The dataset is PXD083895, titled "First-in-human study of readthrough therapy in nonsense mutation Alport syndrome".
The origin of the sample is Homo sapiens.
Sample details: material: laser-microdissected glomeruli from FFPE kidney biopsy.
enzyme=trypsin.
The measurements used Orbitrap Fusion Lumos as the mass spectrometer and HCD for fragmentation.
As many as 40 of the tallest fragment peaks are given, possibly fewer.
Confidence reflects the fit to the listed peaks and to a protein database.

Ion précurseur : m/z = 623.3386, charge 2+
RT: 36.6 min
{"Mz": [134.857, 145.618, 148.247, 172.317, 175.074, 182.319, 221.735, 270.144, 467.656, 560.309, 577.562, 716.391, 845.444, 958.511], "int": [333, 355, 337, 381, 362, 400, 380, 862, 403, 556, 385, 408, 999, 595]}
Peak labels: 560.309: y6 | 716.391: y7 | 845.444: y8 | 958.511: y9 | 175.074: b2 | 270.144: b3-H2O
Call: SSLLEK[+27.9949]GLDGAK
Confidence: 0.40